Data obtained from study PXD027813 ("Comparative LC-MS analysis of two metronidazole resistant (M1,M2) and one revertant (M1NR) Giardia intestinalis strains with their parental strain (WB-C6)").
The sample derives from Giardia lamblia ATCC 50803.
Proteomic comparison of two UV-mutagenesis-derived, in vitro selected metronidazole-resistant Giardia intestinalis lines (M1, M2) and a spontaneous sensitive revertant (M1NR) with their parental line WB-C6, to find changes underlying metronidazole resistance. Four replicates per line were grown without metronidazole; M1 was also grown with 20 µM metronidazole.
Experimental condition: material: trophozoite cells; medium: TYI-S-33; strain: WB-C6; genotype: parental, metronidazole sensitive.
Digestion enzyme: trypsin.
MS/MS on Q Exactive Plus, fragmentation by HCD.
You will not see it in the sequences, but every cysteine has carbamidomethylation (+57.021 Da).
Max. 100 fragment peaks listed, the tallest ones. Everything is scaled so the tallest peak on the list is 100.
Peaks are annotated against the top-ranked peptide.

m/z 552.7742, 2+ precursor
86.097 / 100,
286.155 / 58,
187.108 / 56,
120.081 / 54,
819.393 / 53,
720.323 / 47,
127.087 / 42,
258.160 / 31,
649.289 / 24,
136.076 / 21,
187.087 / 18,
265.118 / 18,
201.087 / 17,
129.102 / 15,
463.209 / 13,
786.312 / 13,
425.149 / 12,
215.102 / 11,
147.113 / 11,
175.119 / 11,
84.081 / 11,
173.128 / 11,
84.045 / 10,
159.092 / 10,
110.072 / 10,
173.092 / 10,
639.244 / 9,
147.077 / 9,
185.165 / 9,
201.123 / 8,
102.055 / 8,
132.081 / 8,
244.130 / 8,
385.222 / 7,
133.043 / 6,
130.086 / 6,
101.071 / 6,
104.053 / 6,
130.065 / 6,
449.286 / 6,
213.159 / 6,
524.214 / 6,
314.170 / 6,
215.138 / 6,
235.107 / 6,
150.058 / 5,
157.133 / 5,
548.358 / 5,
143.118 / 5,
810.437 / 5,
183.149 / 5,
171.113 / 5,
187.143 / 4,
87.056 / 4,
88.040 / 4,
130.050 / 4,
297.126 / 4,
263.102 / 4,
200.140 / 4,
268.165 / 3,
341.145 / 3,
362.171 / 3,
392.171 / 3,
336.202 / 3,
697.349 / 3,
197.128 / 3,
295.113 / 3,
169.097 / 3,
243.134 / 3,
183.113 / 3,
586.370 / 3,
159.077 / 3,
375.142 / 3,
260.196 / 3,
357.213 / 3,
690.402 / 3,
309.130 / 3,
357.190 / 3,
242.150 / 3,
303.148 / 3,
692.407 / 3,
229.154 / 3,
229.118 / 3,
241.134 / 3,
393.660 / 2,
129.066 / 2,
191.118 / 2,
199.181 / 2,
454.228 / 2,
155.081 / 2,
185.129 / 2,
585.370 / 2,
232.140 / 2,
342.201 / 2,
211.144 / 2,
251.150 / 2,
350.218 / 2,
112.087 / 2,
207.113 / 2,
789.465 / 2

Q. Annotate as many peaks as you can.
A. 175.119 -> y1 | 232.140 -> y2 | 392.171 -> y3 | 463.209 -> y4 | 649.289 -> y5 | 720.323 -> y6 | 819.393 -> y7 | 286.155 -> b2 | 385.222 -> b3 | 375.142 -> y3-NH3 | 258.160 -> a2 | 357.190 -> int. WVA | 112.087 -> Imm-R-NH3 | 133.043 -> Imm-C(cam) | 159.092 -> Imm-W

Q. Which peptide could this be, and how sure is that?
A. VWVAWACGR, secure, 99%

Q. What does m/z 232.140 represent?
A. m/z 232.140 is y2: the last 2 residues (GR), charge 1+.

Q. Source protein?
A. phosphoenolpyruvate carboxykinase (GTP) (GL50803_0010623, A8B1Z3, Giardia intestinalis), residues 534 to 542.

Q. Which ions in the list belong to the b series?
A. b2 and b3.